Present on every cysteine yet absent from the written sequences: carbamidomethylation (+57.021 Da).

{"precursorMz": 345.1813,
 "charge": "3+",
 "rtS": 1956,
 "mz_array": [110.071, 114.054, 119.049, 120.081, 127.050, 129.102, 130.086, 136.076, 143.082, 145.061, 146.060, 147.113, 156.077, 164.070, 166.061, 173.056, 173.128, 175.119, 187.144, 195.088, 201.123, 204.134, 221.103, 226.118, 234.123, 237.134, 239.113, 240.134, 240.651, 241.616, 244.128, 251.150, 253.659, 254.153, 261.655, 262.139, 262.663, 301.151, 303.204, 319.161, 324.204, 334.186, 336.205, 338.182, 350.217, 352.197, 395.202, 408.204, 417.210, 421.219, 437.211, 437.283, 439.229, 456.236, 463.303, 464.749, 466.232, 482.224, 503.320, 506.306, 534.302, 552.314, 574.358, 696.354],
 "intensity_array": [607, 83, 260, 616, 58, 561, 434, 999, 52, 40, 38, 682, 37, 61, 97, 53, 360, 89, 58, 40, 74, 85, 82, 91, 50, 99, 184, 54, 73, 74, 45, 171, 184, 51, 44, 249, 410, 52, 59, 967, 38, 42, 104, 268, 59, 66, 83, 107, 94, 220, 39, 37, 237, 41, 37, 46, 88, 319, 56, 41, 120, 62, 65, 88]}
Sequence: unknown
Precursor neutral mass: 1032.522 Da

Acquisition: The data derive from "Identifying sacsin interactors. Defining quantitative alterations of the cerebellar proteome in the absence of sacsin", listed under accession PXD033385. The study covers Homo sapiens and Mus musculus. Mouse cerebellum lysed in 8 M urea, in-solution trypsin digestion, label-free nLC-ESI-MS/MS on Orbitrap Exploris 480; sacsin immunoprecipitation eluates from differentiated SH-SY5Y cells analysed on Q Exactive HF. The sample: strain: C57BL/6; material: cerebellum; genotype: wild type; extract: whole tissue lysate (8 M urea); method: Orbitrap Exploris 480. Protein digestion was performed with trypsin. Fragmented by HCD.